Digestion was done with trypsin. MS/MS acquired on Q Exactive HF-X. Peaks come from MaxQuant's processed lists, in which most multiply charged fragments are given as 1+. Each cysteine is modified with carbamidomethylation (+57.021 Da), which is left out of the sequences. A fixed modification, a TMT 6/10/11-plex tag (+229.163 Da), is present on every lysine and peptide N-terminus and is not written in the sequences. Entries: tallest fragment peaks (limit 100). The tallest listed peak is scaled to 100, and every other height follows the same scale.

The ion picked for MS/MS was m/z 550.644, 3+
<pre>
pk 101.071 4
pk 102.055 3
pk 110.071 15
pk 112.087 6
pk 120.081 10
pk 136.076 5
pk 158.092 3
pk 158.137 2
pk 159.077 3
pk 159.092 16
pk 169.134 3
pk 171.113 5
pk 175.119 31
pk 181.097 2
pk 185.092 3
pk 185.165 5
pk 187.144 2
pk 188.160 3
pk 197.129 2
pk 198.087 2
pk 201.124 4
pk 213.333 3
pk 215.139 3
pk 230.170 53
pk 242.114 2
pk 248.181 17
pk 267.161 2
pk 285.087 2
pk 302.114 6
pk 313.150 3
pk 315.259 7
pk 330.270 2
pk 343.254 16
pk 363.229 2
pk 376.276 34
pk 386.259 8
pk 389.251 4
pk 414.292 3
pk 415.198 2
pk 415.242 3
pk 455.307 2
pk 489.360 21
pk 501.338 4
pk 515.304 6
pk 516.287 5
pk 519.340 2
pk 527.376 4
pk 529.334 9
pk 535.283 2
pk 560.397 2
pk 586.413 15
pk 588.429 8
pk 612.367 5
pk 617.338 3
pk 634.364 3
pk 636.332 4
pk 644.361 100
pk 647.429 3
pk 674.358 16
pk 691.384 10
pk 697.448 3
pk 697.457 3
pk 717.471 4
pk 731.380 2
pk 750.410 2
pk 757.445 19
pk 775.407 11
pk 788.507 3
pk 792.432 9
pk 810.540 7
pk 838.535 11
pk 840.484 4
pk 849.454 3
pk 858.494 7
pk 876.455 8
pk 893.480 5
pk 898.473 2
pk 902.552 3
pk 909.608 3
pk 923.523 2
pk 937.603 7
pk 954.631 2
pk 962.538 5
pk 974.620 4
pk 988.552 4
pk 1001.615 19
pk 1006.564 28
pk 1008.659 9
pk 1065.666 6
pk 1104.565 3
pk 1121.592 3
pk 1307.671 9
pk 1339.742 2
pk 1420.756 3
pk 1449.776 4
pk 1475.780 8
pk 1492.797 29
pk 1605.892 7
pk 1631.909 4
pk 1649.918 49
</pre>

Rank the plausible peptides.
LWDLTTGTTTRR (99%)

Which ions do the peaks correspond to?
imm R-NH3	112.087
y1-NH3	158.092
TG internal	159.077
imm W	159.092
y1	175.119
LT-CO internal	187.144
LT-H2O internal	197.129
LT internal	215.139
whole tag	230.170
y4²⁺	267.161
WD internal	302.114
a1	315.259
b1	343.254
WDL internal	415.198
y3-NH3	415.242
a2	501.338
y4-H2O	515.304
y4-NH3	516.287
b2	529.334
y5-NH3	617.338
y5	634.364
b3	644.361
y6-NH3	674.358
y6	691.384
b4	757.445
y7-NH3	775.407
y7	792.432
b5-H2O	840.484
b5	858.494
y8-NH3	876.455
y8	893.480
y9-H2O	988.552
y9	1006.564
y10-NH3	1104.565
y10	1121.592
y11	1307.671
parent	1649.918

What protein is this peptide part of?
Small ribosomal subunit protein RACK1 (RACK1, P63244), residues 89 to 100.

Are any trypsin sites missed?
1, namely after R11.

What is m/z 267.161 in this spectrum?
Ion y4²⁺ is the peak at m/z 267.161: the last 4 residues (TTRR), charge 2+.